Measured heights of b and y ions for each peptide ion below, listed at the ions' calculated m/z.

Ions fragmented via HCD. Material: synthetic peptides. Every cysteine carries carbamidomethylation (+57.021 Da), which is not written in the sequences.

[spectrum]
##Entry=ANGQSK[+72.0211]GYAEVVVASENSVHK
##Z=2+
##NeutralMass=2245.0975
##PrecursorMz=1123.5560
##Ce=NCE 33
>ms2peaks
186.087 (53) <b2>
284.172 (66) <y2>
584.315 (54) <y5>
800.390 (69) <y7>
871.427 (100) <y8>
970.495 (86) <y9>
1069.564 (90) <y10>
1168.632 (43) <y11>
1297.675 (39) <y12>
1368.712 (84) <y13>
1531.775 (29) <y14>
1588.797 (79) <y15>

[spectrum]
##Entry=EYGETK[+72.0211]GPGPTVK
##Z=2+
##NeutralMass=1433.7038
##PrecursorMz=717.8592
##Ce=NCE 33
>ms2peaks
147.113 (25) <y1>
246.181 (8) <y2>
293.113 (8) <b2>
347.229 (5) <y3>
350.135 (6) <b3>
428.250 (3) <y8 2+>
444.282 (13) <y4>
478.774 (4) <y9 2+>
479.177 (2) <b4>
501.303 (9) <y5>
598.356 (44) <y6>
655.377 (100) <y7>
855.493 (40) <y8>
956.541 (44) <y9>
1085.584 (9) <y10>
1142.605 (50) <y11>

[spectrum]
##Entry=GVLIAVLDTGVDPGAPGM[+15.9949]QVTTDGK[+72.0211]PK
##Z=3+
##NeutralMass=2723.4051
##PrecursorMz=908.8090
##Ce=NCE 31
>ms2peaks
147.113 (29) <y1>
244.166 (100) <y2>
270.181 (32) <b3>
383.265 (16) <b4>
444.282 (3) <y3>
454.302 (18) <b5>
501.303 (37) <y4>
553.371 (35) <b6>
616.330 (36) <y5>
625.308 (10) <y11 2+>
666.455 (11) <b7>
673.835 (97) <y12 2+>
709.353 (2) <y13 2+>
786.390 (18) <y15 2+>
818.425 (67) <y7>
882.529 (10) <b9>
917.494 (29) <y8>
921.949 (3) <y18 2+>
939.551 (4) <b10>
1045.552 (18) <y9>
1153.646 (4) <b12>
1249.609 (4) <y11>
1346.662 (10) <y12>
1378.758 (4) <b15>

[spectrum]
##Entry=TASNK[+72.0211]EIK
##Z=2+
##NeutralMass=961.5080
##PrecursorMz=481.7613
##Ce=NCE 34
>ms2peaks
147.113 (55) <y1>
173.092 (27) <b2>
260.197 (23) <y2>
295.181 (13) <y4 2+>
389.239 (11) <y3>
431.237 (7) <y7 2+>
589.356 (14) <y4>
703.398 (100) <y5>

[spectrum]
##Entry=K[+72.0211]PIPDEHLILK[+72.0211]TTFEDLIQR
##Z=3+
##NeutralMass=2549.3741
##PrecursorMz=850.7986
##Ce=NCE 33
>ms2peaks
175.119 (19) <y1>
298.176 (25) <b2>
303.178 (10) <y2>
411.260 (100) <b3>
416.262 (10) <y3>
445.224 (87) <b7 2+>
501.766 (56) <b8 2+>
529.346 (42) <y4>
558.308 (24) <b9 2+>
614.850 (7) <b10 2+>
623.340 (9) <b5>
644.373 (25) <y5>
714.909 (6) <b11 2+>
752.383 (26) <b6>
773.415 (28) <y6>
889.441 (38) <b7>
900.007 (3) <y14 2+>
920.484 (43) <y7>
964.528 (2) <y15 2+>
1002.525 (24) <b8>
1011.525 (2) <b16 2+>
1021.531 (55) <y8>
1070.568 (16) <y17 2+>
1115.609 (21) <b9>
1122.579 (92) <y9>
1127.110 (3) <y18 2+>
1175.636 (4) <y19 2+>
1228.694 (20) <b10>
1322.695 (56) <y10>
1428.810 (2) <b11>
1435.779 (55) <y11>
1548.863 (26) <y12>
1661.947 (7) <y13>